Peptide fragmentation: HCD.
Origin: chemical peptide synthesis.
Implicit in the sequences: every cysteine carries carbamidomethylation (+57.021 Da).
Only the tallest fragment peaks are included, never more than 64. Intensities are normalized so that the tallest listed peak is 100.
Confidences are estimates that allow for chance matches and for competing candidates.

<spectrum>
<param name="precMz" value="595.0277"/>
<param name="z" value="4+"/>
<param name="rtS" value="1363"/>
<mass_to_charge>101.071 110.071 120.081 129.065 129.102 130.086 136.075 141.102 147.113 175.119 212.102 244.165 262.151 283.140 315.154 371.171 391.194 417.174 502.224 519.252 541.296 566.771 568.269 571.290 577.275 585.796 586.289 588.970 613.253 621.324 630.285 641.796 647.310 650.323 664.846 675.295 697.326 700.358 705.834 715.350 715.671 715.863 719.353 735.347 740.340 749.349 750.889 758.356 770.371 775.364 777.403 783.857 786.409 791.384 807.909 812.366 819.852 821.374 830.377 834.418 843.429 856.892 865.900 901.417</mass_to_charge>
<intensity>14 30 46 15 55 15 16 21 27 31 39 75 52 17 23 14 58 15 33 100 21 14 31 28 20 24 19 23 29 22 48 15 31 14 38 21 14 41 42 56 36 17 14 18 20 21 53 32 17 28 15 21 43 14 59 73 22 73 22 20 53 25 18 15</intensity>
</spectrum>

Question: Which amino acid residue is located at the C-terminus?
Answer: Arginine (R)

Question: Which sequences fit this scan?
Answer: EGTFAEQRPHFQSSGAQQESR (confidence 0.99)

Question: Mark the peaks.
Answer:
immonium Q	101.071
immonium H	110.071
immonium F	120.081
int GA	129.065
y(1)	175.119
y(2)	262.151
y(5)-H2O^2+	315.154
y(3)	391.194
b(4)-H2O	417.174
y(4)-NH3	502.224
y(4)	519.252
b(10)-H2O^2+	568.269
b(10)^2+	577.275
y(5)-NH3	630.285
b(11)-H2O^2+	641.796
y(5)	647.310
y(18)^3+	697.326
b(12)-H2O^2+	705.834
b(13)-H2O^2+	749.349
b(13)^2+	758.356
y(7)	775.364
b(15)-H2O^2+	821.374
b(15)^2+	830.377
b(16)-H2O^2+	856.892
b(16)^2+	865.900
b(8)-H2O	901.417

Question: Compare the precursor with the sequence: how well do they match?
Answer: Against the calculated m/z of 595.0284, the error is -1.1 ppm.

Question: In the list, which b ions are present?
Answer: b10, b13, b15 and b16.